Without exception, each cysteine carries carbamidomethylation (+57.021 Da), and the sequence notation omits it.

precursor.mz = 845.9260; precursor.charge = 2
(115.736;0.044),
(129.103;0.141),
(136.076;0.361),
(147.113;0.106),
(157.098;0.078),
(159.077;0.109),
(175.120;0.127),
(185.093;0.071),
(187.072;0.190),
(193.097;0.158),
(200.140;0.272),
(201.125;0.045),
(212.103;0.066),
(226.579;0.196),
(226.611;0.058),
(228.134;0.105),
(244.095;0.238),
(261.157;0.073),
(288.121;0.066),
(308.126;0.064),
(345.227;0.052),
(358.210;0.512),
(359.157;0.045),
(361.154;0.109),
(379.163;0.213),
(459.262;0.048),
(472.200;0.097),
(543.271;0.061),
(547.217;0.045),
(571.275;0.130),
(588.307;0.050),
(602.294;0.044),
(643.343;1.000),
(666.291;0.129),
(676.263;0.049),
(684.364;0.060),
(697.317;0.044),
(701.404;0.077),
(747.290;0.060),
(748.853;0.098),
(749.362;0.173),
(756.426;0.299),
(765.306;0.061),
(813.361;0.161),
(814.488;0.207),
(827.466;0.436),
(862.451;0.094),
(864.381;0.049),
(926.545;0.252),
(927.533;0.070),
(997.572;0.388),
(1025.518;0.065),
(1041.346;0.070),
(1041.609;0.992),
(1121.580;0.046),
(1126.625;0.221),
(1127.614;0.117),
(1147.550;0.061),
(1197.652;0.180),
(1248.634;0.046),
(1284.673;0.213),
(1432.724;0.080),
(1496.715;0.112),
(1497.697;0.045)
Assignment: GEGYSAEAVALPSTPNK - high
Monoisotopic mass: 1689.8210 Da; Bond coverage: 14 of 16; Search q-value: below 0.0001; Precursor neutral mass: 1689.837 Da; Order taken from the database: G1-E2, P12-S13
Peak labels: y1-H2O (129.103), immonium Y (136.076), y1 (147.113), PS-CO internal (157.098), a2 (159.077), PS internal (185.093), b2 (187.072), PN internal (212.103), b3 (244.095), y2 (261.157), SAE internal (288.121), GYS internal (308.126), y3 (358.210), SAEA internal (359.157), GYSA internal (379.163), y4 (459.262), b6-H2O (547.217), y6 (643.343), b7-H2O (676.263), b8-H2O (747.290), y7 (756.426), b8 (765.306), y8 (827.466), b9 (864.381), y9 (926.545), y10 (997.572), y11 (1126.625), y12 (1197.652), y13 (1284.673)

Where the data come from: The sample is from Arabidopsis thaliana. Experimental condition: strain: Col-0; genotype: wild type; treatment: 15N metabolic labelling. The protease used was trypsin. The instrument in this experiment was Orbitrap Exploris 240; ions were fragmented by HCD.